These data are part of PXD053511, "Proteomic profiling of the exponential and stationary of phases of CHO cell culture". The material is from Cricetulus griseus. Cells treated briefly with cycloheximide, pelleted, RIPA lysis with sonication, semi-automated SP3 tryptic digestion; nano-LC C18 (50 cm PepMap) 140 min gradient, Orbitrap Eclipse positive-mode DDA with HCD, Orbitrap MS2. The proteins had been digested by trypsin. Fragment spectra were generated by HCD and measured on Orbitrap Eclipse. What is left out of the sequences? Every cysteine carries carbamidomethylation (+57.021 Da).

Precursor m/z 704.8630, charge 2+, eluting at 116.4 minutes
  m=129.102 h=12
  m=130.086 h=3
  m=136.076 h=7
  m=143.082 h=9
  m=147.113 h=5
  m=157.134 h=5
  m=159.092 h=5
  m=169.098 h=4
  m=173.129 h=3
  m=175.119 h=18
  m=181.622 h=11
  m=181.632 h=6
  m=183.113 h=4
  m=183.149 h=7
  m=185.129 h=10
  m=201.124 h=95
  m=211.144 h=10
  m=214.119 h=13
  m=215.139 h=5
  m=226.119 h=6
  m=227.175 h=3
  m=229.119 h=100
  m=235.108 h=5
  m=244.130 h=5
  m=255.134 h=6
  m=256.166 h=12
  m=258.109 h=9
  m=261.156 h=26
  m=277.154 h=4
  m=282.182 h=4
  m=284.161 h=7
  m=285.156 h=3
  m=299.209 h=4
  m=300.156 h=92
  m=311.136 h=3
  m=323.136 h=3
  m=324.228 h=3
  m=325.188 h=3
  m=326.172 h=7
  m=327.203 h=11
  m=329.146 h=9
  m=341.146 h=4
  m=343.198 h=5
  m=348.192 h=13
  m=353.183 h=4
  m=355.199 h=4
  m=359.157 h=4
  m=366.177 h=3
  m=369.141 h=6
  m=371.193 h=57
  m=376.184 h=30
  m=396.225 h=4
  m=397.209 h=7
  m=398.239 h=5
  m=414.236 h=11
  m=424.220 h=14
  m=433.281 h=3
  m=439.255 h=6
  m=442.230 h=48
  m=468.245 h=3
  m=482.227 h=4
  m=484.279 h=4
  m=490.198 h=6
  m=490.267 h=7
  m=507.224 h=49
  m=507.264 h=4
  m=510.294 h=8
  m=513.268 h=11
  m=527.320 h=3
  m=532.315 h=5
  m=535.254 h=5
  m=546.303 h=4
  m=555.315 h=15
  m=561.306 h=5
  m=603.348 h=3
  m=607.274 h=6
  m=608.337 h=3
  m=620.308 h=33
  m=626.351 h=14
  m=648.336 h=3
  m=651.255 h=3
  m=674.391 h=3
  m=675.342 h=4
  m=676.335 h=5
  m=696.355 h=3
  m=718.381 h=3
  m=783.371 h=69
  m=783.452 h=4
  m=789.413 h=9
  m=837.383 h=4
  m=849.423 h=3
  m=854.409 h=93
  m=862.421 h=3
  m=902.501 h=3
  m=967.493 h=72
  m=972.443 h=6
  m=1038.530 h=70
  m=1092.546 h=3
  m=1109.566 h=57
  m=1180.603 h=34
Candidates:
1. DLAAALAYIMDNK [99%]
Chemical formula: C62H101N15O20S | Precursor error: +3.3 ppm | Matched intensity: 80% | Bond coverage: 11 of 12 | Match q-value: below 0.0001 | Order not fixed by the main ion series: D1-L2
Annotated peaks:
129.102 → y1-18
130.086 → y1-17
136.076 → imm(Y)
143.082 → internal AA
147.113 → y1
157.134 → internal LA-28
185.129 → internal LA
201.124 → a2
214.119 → internal AAA
229.119 → b2
235.108 → internal AY
244.130 → y2-17
256.166 → internal LAA
261.156 → y2
277.154 → internal YI
300.156 → b3
327.203 → internal LAAA
343.198 → a4
348.192 → internal LAY
353.183 → b4-18
359.157 → y3-17
371.193 → b4
376.184 → y3
414.236 → a5
424.220 → b5-18
442.230 → b5
490.198 → y4-17
507.224 → y4
527.320 → a6
555.315 → b6
608.337 → b7-18
620.308 → y5
626.351 → b7
696.355 → precursor-17^2
783.371 → y6
789.413 → b8
837.383 → y7-17
854.409 → y7
902.501 → b9
967.493 → y8
1038.530 → y9
1092.546 → y10-17
1109.566 → y10
1180.603 → y11